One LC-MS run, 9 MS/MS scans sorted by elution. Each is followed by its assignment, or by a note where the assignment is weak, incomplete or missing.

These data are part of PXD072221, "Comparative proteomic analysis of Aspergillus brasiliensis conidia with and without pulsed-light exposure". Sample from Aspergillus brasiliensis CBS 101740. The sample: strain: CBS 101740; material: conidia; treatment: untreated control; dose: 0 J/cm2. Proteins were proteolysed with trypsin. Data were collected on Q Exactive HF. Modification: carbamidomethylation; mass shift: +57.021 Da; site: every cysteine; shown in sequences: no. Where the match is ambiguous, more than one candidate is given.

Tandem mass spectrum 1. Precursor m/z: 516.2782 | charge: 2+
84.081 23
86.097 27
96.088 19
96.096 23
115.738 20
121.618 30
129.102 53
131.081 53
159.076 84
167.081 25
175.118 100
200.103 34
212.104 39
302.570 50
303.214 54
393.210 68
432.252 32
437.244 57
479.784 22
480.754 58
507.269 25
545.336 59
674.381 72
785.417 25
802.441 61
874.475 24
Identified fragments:
175.118  y1
303.214  y2
432.252  y3
545.336  y4
674.381  y5
802.441  y6
437.244  y7(2+)
480.754  y8(2+)
159.076  b2
785.417  y6-17
393.210  y6-17(2+)
212.104  b3-18
131.081  a2
507.269  parent-18(2+)
200.103  AQ internal
84.081  imm(K-17)
86.097  imm(L/I)
Ranked matches: {"ASAQEIEKR": 0.99}
Elemental formula: C42H74N14O16 | Species: Aspergillus brasiliensis

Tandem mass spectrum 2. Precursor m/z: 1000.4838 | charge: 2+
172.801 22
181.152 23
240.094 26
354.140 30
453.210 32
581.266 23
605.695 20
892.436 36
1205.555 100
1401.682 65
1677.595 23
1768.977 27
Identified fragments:
1205.555  y12
1401.682  y14
892.436  b8
240.094  b2-17
354.140  b3-17
453.210  b4-17
581.266  b5-18
Ranked matches: {"QQNVEPVPESPSSSNSSVK": 0.60}

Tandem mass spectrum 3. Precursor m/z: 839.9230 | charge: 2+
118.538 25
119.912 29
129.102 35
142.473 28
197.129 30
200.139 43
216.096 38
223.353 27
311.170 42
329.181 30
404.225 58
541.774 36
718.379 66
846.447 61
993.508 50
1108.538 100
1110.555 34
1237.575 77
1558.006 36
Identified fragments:
404.225  y3
718.379  y6
846.447  y7
993.508  y8
1108.538  y9
1237.575  y10
329.181  b3
197.129  b2-18
311.170  b3-18
216.096  TN internal
Ranked matches: {"LTNLEDFQNTVTQR": 0.99}
Elemental formula: C71H115N21O26 | Species: Aspergillus brasiliensis

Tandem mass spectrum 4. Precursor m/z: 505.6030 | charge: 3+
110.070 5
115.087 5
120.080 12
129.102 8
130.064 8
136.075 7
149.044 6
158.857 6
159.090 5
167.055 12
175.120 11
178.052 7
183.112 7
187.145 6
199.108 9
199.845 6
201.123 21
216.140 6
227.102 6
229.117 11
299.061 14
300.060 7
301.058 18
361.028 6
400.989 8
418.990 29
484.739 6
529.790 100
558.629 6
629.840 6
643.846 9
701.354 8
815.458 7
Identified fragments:
175.120  y1
529.790  y8(2+)
643.846  y10(2+)
701.354  y11(2+)
229.117  b2
815.458  y6-17
201.123  a2
199.108  PE-28 internal
227.102  PE internal
159.090  imm(W)
Ranked matches: {"LDIDPETITWRR": 0.90}
Elemental formula: C67H107N19O21 | Species: Aspergillus brasiliensis

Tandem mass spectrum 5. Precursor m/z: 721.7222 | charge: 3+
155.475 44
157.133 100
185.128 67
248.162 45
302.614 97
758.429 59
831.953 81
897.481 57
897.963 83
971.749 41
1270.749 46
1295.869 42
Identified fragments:
248.162  y2
1270.749  y12
758.429  y15(2+)
831.953  y16(2+)
897.481  y17(2+)
185.128  b2
157.133  a2
Ranked matches: {"IAGQMFSGTLGLLRPSSQATK": 0.90}
Elemental formula: C94H159N27O29S | Species: Aspergillus brasiliensis

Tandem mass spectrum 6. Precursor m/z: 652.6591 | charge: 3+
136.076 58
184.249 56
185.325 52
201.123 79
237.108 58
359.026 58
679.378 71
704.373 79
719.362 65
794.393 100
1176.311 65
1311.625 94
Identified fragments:
679.378  y6
794.393  y7
1311.625  y11
201.123  b2
Ranked matches: {"LSTTEIEQM(ox)IDDAAKFK": 0.90}
Elemental formula: C84H138N20O31S | Species: Aspergillus brasiliensis

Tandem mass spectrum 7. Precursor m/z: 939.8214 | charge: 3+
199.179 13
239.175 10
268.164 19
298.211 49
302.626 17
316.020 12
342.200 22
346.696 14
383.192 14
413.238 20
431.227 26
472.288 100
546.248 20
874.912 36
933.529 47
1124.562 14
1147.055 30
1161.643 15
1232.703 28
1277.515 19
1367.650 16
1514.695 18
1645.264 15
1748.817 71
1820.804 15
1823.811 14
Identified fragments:
472.288  y4
1124.562  y10
1367.650  y12
1514.695  y13
1748.817  y15
874.912  y15(2+)
298.211  b3
268.164  PVA internal
342.200  LID internal
383.192  DPVA internal
413.238  ALID internal
431.227  PVAY internal
Ranked matches: {"LALIDPVAYIPHFQDYLSSSDPSIR": 0.90}
Elemental formula: C130H197N31O39 | Species: Aspergillus brasiliensis

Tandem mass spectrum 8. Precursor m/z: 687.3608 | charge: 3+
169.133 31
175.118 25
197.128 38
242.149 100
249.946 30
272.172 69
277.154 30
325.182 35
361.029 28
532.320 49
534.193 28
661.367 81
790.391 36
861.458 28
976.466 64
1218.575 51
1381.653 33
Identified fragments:
175.118  y1
272.172  y2
532.320  y4
661.367  y5
861.458  y7
976.466  y8
1381.653  y11
242.149  b3
169.133  PV-28 internal
197.128  PV internal
277.154  YL internal
Ranked matches: {"GAIIPVQYLEDAEEFLPR": 0.90}
Elemental formula: C95H146N22O29 | Species: Aspergillus brasiliensis

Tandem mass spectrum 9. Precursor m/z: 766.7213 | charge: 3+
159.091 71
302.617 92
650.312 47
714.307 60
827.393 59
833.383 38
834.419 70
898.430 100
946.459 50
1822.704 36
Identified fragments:
714.307  y6
827.393  y7
898.430  y8
833.383  b7
946.459  b8
650.312  y6-64
159.091  imm(W)
Ranked matches: {"ISWADLM(ox)LLAGNVALESM(ox)GFK": 0.90}
Elemental formula: C103H164N24O31S2 | Species: Aspergillus brasiliensis